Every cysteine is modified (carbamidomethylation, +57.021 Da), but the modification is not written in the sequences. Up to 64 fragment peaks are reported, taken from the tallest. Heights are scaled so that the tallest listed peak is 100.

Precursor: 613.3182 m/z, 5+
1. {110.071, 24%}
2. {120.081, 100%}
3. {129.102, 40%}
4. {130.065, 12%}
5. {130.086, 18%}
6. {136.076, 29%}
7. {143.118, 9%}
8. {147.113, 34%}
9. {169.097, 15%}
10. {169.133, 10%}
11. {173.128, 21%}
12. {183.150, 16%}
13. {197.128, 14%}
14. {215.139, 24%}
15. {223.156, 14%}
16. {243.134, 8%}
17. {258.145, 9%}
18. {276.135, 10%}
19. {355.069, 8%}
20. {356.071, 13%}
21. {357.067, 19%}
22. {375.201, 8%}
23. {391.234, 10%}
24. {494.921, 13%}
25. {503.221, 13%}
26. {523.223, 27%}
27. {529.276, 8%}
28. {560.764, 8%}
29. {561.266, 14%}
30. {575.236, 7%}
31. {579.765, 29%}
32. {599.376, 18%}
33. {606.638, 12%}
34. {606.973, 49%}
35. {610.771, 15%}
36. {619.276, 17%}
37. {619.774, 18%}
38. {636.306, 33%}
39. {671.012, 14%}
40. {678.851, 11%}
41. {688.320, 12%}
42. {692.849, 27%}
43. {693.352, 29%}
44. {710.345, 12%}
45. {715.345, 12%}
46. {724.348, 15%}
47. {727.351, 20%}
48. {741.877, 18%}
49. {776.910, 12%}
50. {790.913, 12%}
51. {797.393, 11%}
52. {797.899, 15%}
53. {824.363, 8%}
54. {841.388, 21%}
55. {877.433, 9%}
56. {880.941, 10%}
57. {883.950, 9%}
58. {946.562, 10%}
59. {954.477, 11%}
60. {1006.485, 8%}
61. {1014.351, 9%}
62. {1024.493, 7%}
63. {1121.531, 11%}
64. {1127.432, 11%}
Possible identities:
1) HIAQLAGNSDLILPVPAFNVINGGSHAGNK with a potassium ion in place of a proton (+37.956 Da); the site is not settled	weak, 40%
Measured neutral mass: 3061.555 Da
Assignments:
Imm-H	110.07
Imm-F	120.08
y1-H2O	129.10
y1-NH3	130.09
y1	147.11
PA internal	169.10
PV-CO internal	169.13
PV internal	197.13
a2	223.16
y15³⁺	494.92
b10²⁺	523.22
PAFNV internal	529.28
b11²⁺	579.77
b12²⁺	636.31
b13²⁺	692.85
y14²⁺	693.35
y8	727.35
y15²⁺	741.88
b15²⁺	790.91
y9-NH3	824.36
y9	841.39
y10	954.48

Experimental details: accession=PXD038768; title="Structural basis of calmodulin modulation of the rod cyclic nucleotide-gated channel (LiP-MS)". Sample origin: Bos taurus. Limited proteolysis coupled to mass spectrometry (LiP-MS) was used to map structural changes in the rod cyclic nucleotide-gated channel when it binds calmodulin, directly in native bovine rod outer segment membranes. Membrane suspensions were incubated with increasing amounts of calmodulin (0-3 ug) and briefly digested with proteinase K (LiP), or mock-treated with water as trypsin-only controls, in quadruplicates. Conditions of this sample: material: rod outer segment membranes. The protease used was trypsin. Mass spectrometer Orbitrap Exploris 480, fragmentation HCD.